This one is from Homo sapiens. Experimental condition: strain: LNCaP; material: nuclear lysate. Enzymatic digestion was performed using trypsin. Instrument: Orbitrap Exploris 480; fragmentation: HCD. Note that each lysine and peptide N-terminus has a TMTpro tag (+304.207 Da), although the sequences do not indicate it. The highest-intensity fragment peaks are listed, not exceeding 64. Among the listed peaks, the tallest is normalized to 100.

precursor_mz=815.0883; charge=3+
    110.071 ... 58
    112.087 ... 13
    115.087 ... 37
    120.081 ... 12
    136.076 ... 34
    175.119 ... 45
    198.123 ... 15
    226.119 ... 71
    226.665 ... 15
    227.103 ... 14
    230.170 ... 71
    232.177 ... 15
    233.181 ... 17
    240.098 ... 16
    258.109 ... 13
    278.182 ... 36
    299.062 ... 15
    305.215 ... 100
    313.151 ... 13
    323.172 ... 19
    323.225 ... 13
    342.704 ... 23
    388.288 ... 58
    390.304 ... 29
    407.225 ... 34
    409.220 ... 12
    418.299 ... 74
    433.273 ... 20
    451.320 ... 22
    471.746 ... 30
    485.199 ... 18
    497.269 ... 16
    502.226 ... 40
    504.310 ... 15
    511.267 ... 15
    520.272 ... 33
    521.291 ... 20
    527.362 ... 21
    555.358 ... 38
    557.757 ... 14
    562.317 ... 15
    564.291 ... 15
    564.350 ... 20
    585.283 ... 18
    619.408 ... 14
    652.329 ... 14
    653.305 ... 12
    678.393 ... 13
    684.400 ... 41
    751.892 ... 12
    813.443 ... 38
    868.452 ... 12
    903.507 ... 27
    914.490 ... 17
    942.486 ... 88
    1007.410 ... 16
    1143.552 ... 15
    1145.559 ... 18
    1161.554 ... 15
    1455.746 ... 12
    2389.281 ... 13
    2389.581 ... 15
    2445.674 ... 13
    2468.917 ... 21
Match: LHEEEPPQNMKPQSGN
Match confidence: high, 90%
Molecular formula: C92[13C]14H169N25[15N]4O34S; Cleavages seen: 7 of 15; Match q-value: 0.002; Protein match: Eukaryotic translation initiation factor 2A (EIF2A, Q9BY44); Location: 461-476; Species: Homo sapiens; Precursor neutral mass: 2442.243 Da; Residues whose order the peaks leave open: P7-K11, P12-N16
Explained peaks:
    110.071 ... 58 <immonium H>
    112.087 ... 13 <?>
    115.087 ... 37 <?>
    120.081 ... 12 <?>
    136.076 ... 34 <?>
    175.119 ... 45 <?>
    198.123 ... 15 <?>
    226.119 ... 71 <?>
    226.665 ... 15 <?>
    227.103 ... 14 <?>
    230.170 ... 71 <?>
    232.177 ... 15 <?>
    233.181 ... 17 <?>
    240.098 ... 16 <?>
    258.109 ... 13 <?>
    278.182 ... 36 <b2 2+>
    299.062 ... 15 <?>
    305.215 ... 100 <tag ion>
    313.151 ... 13 <internal PQS>
    323.172 ... 19 <internal PPQ>
    323.225 ... 13 <?>
    342.704 ... 23 <b3 2+>
    388.288 ... 58 <?>
    390.304 ... 29 <a1>
    407.225 ... 34 <b4 2+>
    409.220 ... 12 <?>
    418.299 ... 74 <b1>
    433.273 ... 20 <?>
    451.320 ... 22 <?>
    471.746 ... 30 <b5 2+>
    485.199 ... 18 <y5-NH3>
    497.269 ... 16 <?>
    502.226 ... 40 <y5>
    504.310 ... 15 <?>
    511.267 ... 15 <b6-H2O 2+>
    520.272 ... 33 <b6 2+>
    521.291 ... 20 <?>
    527.362 ... 21 <a2>
    555.358 ... 38 <b2>
    557.757 ... 14 <?>
    562.317 ... 15 <?>
    564.291 ... 15 <?>
    564.350 ... 20 <?>
    585.283 ... 18 <?>
    619.408 ... 14 <?>
    652.329 ... 14 <?>
    653.305 ... 12 <?>
    678.393 ... 13 <internal NMK>
    684.400 ... 41 <b3>
    751.892 ... 12 <?>
    813.443 ... 38 <b4>
    868.452 ... 12 <?>
    903.507 ... 27 <internal PQNMK>
    914.490 ... 17 <a5>
    942.486 ... 88 <b5>
    1007.410 ... 16 <?>
    1143.552 ... 15 <?>
    1145.559 ... 18 <?>
    1161.554 ... 15 <?>
    1455.746 ... 12 <?>
    2389.281 ... 13 <?>
    2389.581 ... 15 <?>
    2445.674 ... 13 <?>
    2468.917 ... 21 <?>